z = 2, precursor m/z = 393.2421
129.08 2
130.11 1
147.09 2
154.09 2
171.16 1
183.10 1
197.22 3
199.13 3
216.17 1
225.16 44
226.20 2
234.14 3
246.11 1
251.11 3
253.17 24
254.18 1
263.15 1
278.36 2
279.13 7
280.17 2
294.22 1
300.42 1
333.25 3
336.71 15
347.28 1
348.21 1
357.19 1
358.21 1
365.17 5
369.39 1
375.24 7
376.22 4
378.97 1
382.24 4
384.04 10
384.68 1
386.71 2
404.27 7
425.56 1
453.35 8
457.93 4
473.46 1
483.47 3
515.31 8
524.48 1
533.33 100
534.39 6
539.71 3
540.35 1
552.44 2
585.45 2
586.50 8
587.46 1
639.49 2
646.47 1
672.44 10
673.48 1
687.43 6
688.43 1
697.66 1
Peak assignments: 147.09 is y1; 225.16 is a2; 234.14 is y2; 253.17 is b2; 333.25 is y3; 382.24 is b3; 384.04 is precursor-H2O²⁺; 404.27 is y4; 453.35 is b4; 515.31 is y5-H2O; 533.33 is y5; 552.44 is b5
Assignment: [Delta:H(2)C(2)]-ILEAVSK 40%
Measured neutral mass: 784.470 Da

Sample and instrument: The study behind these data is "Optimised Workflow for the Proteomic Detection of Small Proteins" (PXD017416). organism=Bacillus subtilis subsp. subtilis str. 168. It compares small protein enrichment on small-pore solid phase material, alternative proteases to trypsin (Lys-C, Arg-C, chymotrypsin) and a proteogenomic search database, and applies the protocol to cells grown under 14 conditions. Conditions of this sample: strain: 168 trp+; material: cells; extract: trypsin digest; method: LTQ Orbitrap Elite, CID. Digest: trypsin. Spectra were acquired by CID fragmentation. Fragment masses are of low resolution, good to about 0.5 m/z.